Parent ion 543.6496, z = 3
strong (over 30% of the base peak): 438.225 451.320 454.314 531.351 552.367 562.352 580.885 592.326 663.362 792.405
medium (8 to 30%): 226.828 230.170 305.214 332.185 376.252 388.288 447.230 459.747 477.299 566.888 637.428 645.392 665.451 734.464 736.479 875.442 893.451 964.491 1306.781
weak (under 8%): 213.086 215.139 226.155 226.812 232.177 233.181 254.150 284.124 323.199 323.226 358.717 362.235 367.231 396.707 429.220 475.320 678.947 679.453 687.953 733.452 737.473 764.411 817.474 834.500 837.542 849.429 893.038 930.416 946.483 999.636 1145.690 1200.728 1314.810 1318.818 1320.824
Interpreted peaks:
451.32 y1 +K(+304.21)
552.37 y2 +T
665.45 y3 +I
837.54 y5 +TA
376.25 b1 +(+304.21)-A
477.30 b2 +T
592.33 b3 +D
663.36 b4 +A
792.41 b5 +E
893.45 b6 +T
964.49 b7 +A
875.44 b6-H2O
946.48 b7-H2O
764.41 a5
215.14 int(IT)
305.21 cleaved tag
Interpretation: (+304.21)-ATDAETAITK(+304.21) 0.99
Modified residues: a TMTpro tag on the N-terminus and a TMTpro tag on K10 | Formula: C58[13C]14H123N13[15N]4O24 | Theoretical neutral mass: 1627.9278 Da | Precursor error: -0.5 ppm | Backbone bonds with an ion: 9 of 9 | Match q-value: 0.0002 | Observed mass: 1627.927 Da | Stretches of unproven order: none

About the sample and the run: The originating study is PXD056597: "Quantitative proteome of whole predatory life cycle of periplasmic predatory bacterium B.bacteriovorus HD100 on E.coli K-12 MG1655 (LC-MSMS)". Sample source (organism): Bdellovibrio bacteriovorus HD100. Conditions of this sample: strain: HD100 and K-12 MG1655; material: cell pellet; genotype: wild type; medium: Ca/HEPES buffer. Proteolysis: trypsin. Recorded on Orbitrap Fusion Lumos.